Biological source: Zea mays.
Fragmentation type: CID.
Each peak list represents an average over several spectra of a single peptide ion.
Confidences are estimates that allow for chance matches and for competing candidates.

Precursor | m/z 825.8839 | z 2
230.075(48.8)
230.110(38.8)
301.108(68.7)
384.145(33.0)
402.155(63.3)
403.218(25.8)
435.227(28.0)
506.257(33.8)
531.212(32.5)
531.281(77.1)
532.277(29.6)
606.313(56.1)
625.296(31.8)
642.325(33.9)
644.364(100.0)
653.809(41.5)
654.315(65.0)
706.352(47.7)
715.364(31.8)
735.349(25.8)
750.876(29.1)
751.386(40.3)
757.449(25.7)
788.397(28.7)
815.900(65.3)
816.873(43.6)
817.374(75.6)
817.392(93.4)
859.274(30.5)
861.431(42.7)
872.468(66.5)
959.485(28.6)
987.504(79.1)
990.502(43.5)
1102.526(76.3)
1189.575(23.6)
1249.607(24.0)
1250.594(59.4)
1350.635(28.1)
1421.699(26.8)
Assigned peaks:
* 403.218 = y3 +DLR
* 531.281 = y4 +Q
* 644.364 = y5 +I
* 757.449 = y6 +L
* 872.468 = y7 +D
* 987.504 = y8 +D
* 1102.526 = y9 +D
* 1249.607 = y10 +F
* 625.296 = y10++
* 1350.635 = y11 +T
* 1421.699 = y12 +A
* 230.075 = b2 +ND
* 301.108 = b3 +A
* 402.155 = b4 +T
* 384.145 = b4-H2O
* 531.212 = b5-H2O
* 816.873 = p-H2O++
* 817.374 = p-NH3++
* 532.277 = y4 13C
Top hit: NDATFDDDLIQDLR
Posterior probability: 99%
PTMs: none
Molecular formula: C69H107N19O28
Theoretical neutral mass: 1649.7533 Da
Explained intensity: 52%
Order not shown by the fragments: N1-D2, D12-R14